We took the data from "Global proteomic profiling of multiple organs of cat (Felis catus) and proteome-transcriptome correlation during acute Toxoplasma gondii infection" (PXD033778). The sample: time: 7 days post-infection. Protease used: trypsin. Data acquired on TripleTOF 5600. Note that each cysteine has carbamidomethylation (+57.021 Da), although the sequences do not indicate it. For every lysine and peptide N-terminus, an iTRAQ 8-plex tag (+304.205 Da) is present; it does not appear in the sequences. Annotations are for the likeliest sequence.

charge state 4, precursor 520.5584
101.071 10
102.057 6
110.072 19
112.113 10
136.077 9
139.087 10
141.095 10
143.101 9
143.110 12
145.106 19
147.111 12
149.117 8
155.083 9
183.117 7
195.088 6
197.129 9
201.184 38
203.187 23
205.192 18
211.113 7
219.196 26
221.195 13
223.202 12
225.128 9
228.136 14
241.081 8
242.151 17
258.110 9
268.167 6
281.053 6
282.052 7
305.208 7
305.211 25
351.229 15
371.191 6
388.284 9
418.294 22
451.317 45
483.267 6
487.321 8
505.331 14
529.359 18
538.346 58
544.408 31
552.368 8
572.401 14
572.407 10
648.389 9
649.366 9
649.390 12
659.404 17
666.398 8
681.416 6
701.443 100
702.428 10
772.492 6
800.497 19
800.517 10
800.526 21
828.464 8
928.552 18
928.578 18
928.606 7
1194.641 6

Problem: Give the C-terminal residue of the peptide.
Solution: It is lysine (K).

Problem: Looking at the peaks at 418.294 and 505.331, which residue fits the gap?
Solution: The match is serine (S): gap 87.037, residue mass 87.032.

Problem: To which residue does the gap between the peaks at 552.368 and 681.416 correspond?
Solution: The residue mass of glutamate (E) is 129.043, which matches the gap of 129.048.

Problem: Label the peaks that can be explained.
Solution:
- y1, 451.317
- y2, 552.368
- y3, 681.416
- y4, 828.464
- y5++, 483.267
- y8, 1194.641
- b1, 418.294
- b2, 505.331
- b4, 659.404
- b5, 772.492
- b2-H2O, 487.321
- H immonium, 110.072
- whole tag, 305.211

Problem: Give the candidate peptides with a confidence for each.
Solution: LSPGLLATGHFETK
Match confidence: strong
Could also be: none in contention

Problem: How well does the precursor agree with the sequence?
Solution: The calculated m/z equals 520.5569; accordingly, the error equals +2.9 ppm.